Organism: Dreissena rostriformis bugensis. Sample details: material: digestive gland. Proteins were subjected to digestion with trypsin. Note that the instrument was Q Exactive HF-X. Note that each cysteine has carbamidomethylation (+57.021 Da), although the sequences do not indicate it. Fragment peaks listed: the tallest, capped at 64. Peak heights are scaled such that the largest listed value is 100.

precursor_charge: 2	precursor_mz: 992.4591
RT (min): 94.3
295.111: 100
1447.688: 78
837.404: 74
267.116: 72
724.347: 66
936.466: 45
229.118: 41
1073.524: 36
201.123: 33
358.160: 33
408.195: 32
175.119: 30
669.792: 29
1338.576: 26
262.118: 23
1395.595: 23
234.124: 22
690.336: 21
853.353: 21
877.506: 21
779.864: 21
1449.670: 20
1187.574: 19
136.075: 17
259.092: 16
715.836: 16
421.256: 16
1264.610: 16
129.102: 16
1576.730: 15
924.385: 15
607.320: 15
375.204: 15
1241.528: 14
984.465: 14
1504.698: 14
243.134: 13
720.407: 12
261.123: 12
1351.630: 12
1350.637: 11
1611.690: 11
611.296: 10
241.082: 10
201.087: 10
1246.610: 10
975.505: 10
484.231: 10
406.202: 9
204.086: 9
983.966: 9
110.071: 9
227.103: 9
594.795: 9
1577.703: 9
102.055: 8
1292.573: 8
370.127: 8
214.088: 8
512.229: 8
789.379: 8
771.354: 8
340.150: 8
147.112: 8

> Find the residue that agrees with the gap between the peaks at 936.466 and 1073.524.
Peak-to-peak difference 137.058; matches histidine (H), residue mass 137.059.

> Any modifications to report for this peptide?
No, none to report.

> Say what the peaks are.
102.055 [E immonium], 110.071 [H immonium], 136.075 [Y immonium], 175.119 [y1], 227.103 [internal EP], 234.124 [internal FN-CO], 243.134 [internal IE], 261.123 [internal PY], 262.118 [internal FN], 267.116 [a2], 295.111 [b2], 408.195 [b3], 611.296 [internal PYNHV], 690.336 [y5], 715.836 [y11-NH3++], 724.347 [y11++], 779.864 [y12-H2O++], 837.404 [y6], 936.466 [y7], 1073.524 [y8], 1187.574 [y9], 1350.637 [y10], 1351.630 [y10 isotope], 1447.688 [y11], 1576.730 [y12]

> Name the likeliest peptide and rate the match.
  MYIEPYNHVFNCIQR (prob. 99%)

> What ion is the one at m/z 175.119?
The ion at m/z 175.119 is y1, corresponding to the last residue (R), charge 1+.

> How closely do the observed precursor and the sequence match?
By calculation the m/z is 992.4638, which means an error of -4.8 ppm.

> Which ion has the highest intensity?
What appears at m/z 295.111 is b2, namely the first 2 residues (MY), charge 1+.